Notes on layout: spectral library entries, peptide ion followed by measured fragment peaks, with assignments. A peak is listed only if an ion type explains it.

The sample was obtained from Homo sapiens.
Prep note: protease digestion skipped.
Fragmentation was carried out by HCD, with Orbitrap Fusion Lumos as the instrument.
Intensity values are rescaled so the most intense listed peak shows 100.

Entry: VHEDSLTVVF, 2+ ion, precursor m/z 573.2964
110.07,8% = imm H
120.08,38% = imm F
166.09,40% = y1
201.12,8% = int SL
215.14,5% = int LT
237.14,5% = b2
265.15,31% = y2
366.18,7% = b3
382.68,17% = b7-H2O^2
391.69,5% = b7^2
432.22,9% = b8-H2O^2
481.20,4% = b4
568.24,6% = b5
653.33,4% = a6
663.31,6% = b6-H2O
681.32,23% = b6
754.38,6% = a7
764.36,100% = b7-H2O
782.37,56% = b7
853.44,9% = a8
863.43,63% = b8-H2O
881.44,56% = b8
980.50,9% = b9
ID confidence: high